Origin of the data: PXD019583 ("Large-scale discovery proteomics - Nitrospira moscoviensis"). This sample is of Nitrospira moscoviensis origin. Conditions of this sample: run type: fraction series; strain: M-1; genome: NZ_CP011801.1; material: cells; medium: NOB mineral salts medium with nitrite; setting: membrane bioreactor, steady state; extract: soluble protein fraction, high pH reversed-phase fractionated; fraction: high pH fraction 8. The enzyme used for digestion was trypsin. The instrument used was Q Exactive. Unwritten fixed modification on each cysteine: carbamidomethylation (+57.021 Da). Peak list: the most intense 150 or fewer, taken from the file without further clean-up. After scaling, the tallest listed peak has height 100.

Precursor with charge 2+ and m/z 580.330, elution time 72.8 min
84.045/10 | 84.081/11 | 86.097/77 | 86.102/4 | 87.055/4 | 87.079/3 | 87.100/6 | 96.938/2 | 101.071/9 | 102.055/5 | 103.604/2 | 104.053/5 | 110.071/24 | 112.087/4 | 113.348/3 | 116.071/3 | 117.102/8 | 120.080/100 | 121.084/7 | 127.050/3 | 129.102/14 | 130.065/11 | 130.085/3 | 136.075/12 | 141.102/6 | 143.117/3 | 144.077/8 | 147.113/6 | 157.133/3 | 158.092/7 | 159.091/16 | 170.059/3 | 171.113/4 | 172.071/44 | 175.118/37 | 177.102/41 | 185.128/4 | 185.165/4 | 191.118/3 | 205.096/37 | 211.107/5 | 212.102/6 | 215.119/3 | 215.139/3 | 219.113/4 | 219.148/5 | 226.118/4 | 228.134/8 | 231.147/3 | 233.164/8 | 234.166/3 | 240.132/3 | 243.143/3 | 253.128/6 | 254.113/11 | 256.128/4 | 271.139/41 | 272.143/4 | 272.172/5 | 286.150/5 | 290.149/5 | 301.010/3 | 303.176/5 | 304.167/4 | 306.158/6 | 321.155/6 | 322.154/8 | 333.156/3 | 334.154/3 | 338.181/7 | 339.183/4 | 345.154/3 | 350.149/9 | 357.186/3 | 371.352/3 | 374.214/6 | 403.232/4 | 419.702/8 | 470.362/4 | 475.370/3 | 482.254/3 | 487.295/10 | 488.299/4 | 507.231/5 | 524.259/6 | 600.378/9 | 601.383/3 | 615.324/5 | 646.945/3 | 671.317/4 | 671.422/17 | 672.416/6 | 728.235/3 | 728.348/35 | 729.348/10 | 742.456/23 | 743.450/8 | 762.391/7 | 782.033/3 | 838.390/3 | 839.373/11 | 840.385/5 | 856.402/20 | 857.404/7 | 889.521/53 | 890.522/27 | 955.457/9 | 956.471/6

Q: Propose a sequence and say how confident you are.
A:
1) NGVFAALLAQR - 99%

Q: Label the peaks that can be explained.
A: imm. Q-NH3 at 84.045, imm. L/I at 86.097, a1 at 87.055, imm. Q at 101.071, imm. R-NH3 at 112.087, imm. F at 120.080, imm. F M+1 at 121.084, a2 at 144.077, internal AL-CO at 157.133, y1-NH3 at 158.092, b2 at 172.071, y1 at 175.118, internal AL at 185.128, internal FA-CO at 191.118, internal FA at 219.113, a3 at 243.143, b3-H2O at 253.128, b3-NH3 at 254.113, b3 at 271.139, b3 M+1 at 272.143, y2-NH3 at 286.150, internal FAA at 290.149, y2 at 303.176, y3-NH3 at 357.186, y3 at 374.214, internal FAAL at 403.232, y4 at 487.295, y4 M+1 at 488.299, y5 at 600.378, y5 M+1 at 601.383, y6 at 671.422, y7 at 742.456, y8 at 889.521, y8 M+1 at 890.522
Probably co-isolated: GFVQGFWYR (2+), giving b2 at 205.096, b3 at 304.167, y2 at 338.181, y3 at 524.259, y5 at 728.348, y6 at 856.402